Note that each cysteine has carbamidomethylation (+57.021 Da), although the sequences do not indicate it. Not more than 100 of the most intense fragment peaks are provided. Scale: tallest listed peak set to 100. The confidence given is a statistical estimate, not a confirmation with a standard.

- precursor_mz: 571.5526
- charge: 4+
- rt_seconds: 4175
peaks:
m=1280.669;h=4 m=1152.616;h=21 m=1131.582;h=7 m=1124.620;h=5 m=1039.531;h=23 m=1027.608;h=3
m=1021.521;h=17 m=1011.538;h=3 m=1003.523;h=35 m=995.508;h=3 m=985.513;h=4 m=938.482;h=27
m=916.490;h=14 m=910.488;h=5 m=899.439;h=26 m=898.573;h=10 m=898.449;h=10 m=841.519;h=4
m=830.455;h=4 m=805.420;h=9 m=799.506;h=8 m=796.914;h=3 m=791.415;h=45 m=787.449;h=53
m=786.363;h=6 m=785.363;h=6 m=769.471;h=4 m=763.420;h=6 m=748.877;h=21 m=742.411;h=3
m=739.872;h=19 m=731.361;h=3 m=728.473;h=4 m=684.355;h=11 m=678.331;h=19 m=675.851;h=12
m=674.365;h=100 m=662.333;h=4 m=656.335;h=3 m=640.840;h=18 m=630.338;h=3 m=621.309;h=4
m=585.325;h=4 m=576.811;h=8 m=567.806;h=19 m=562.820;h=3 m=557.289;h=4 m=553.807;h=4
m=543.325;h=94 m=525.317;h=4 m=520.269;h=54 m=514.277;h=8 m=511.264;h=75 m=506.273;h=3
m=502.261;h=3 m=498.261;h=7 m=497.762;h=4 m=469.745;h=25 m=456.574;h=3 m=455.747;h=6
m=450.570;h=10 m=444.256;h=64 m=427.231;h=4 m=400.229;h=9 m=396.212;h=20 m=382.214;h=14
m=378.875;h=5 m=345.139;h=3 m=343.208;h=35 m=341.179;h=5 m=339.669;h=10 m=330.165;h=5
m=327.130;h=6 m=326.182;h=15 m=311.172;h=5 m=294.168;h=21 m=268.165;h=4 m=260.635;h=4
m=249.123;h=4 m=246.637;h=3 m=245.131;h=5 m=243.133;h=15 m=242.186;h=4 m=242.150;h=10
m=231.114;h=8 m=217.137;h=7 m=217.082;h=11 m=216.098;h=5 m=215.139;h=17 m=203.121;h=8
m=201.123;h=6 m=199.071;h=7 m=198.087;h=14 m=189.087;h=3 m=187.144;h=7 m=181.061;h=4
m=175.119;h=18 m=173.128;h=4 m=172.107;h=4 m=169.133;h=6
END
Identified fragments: 175.119 is y1, 343.208 is y3, 172.107 is y3++, 444.256 is y4, 543.325 is y5, 674.365 is y6, 787.449 is y7, 916.490 is y8, 1003.523 is y9, 502.261 is y9++, 1131.582 is y10, 498.261 is y18++++, 294.168 is b2, 260.635 is b4++, 621.309 is b5, 678.331 is b6, 339.669 is b6++, 791.415 is b7, 396.212 is b7++, 938.482 is b8, 469.745 is b8++, 1039.531 is b9, 1152.616 is b10, 576.811 is b10++, 1280.669 is b11, 640.840 is b11++, 684.355 is b12++, 456.574 is b12+++, 748.877 is b13++, 805.420 is b14++, 326.182 is y3-NH3, 427.231 is y4-NH3, 525.317 is y5-H2O, 985.513 is y9-H2O, 557.289 is y10-H2O++, 1021.521 is b9-H2O, 511.264 is b9-H2O++, 567.806 is b10-H2O++, 739.872 is b13-H2O++, 763.420 is a7, 910.488 is a8, 1011.538 is a9, 1124.620 is a10, 173.128 is internal VT-CO, 187.144 is internal TL-CO, 189.087 is internal SE-CO, 198.087 is internal QS-H2O, 199.071 is internal SE-H2O, 201.123 is internal VT, 203.121 is internal MV-CO, 215.139 is internal TL, 216.098 is internal QS, 217.082 is internal SE, 217.137 is internal LM-CO, 231.114 is internal MV, 242.150 is internal LQ, 243.133 is internal EL, 245.131 is internal LM, 249.123 is internal FT, 327.130 is internal QSE-H2O, 330.165 is internal SEL, 345.139 is internal QSE
Peptide call: RHPETGLFTLQSELMVTPAR
Certainty: 99%
Could also be: none found
Modifications: none; Formula: C100H163N29O30S; Calculated mass: 2282.1841 Da; Error: -1.2 ppm; Cleavages seen: 16 of 19; Organism: Homo sapiens

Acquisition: In terms of species, the sample is from Homo sapiens. Protease for the digest: trypsin. Fragmentation = HCD.